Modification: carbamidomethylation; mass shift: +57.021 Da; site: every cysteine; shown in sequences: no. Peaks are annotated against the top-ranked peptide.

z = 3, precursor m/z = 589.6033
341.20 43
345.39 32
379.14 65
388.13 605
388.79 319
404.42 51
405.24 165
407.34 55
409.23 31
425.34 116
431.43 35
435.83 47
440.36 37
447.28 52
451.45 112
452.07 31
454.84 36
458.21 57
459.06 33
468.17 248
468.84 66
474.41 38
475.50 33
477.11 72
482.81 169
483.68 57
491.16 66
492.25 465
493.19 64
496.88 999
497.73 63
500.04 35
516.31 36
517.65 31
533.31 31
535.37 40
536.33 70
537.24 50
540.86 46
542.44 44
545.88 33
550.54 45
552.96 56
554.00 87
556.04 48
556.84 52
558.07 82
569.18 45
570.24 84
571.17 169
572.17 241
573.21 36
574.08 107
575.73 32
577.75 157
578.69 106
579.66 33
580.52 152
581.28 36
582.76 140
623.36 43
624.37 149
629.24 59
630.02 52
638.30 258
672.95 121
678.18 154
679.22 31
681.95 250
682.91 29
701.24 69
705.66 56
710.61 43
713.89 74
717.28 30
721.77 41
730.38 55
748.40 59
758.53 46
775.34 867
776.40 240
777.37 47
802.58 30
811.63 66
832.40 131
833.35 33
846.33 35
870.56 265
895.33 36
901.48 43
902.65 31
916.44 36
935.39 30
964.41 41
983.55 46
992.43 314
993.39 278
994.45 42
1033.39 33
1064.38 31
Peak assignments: 405.24 [y4] | 492.25 [y5] | 678.18 [y6] | 775.34 [y7] | 388.13 [y7++] | 935.39 [y8] | 468.17 [y8++] | 570.24 [b5] | 717.28 [b6] | 832.40 [b7] | 992.43 [b8] | 496.88 [b8++] | 638.30 [b10++] | 681.95 [b11++] | 672.95 [b11-H2O++] | 493.19 [y5 13C] | 679.22 [y6 13C] | 776.40 [y7 13C] | 833.35 [b7 13C]
Suggested sequence: VAHVYFDCPWSGSNK (confidence 0.99)
Mods: only the fixed ones | Chemical formula: C80H111N21O23S | Calculated monoisotopic mass: 1765.7882 Da | Precursor error: -0.1 ppm | Cleavages seen: 7 of 14 | Measured neutral mass: 1765.788 Da

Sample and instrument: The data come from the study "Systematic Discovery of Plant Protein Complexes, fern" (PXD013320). Sample: Ceratopteris richardii. Recorded for this sample: run type: fraction series; material: frond extract; extract: native extract, size exclusion chromatography. The proteins were cleaved with trypsin. Which instrument? Orbitrap Fusion. Fragment masses are of low resolution, good to about 0.5 m/z.